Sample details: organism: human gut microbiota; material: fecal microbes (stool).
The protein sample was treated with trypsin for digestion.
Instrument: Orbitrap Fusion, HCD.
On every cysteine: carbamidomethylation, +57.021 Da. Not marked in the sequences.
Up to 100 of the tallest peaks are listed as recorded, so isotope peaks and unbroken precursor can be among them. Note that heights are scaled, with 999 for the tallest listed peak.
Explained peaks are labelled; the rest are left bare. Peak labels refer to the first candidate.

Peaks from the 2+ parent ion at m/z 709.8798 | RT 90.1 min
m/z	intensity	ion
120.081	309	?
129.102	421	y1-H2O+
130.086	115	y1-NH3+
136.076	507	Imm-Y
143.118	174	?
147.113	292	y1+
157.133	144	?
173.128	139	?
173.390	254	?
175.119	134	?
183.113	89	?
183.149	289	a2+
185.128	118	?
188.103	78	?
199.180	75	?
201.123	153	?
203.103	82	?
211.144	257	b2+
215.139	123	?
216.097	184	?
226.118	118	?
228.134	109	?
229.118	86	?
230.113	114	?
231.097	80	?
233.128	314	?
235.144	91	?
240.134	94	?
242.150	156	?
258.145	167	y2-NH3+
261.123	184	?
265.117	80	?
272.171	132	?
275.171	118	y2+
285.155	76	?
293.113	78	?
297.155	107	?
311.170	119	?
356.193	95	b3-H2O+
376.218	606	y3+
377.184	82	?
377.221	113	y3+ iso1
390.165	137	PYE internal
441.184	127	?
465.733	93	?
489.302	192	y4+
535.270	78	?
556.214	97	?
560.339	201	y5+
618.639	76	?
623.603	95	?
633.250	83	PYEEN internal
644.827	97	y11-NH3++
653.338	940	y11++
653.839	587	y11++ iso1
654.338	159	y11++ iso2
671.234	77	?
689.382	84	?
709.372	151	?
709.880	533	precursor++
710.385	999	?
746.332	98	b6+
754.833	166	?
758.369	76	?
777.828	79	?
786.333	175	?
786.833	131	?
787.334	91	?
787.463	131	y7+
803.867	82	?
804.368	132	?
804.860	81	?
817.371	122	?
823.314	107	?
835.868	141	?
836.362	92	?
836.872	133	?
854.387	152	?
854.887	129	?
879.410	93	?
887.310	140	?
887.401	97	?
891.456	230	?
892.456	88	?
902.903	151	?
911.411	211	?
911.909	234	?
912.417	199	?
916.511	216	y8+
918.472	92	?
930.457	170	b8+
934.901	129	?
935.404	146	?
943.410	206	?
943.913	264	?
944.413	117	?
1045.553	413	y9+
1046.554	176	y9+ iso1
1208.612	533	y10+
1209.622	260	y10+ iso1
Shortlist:
- LPYEENIAITQK	99%
Mods: none
Molecular formula: C64H103N15O21
Monoisotopic mass: 1417.7453 Da
Share of listed intensity explained: 44%
Backbone bonds with an ion: 11 of 11
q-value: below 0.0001
Residues whose order the peaks leave open: none
Looks chimeric with: AGINTVEELANKSEDDM[Oxidation]M[Oxidation]K (3+, m/z 709.66): 242.150 [b3+], 441.184 [y3+], 556.214 [y4+], 671.234 [y5+], 887.310 [y7+]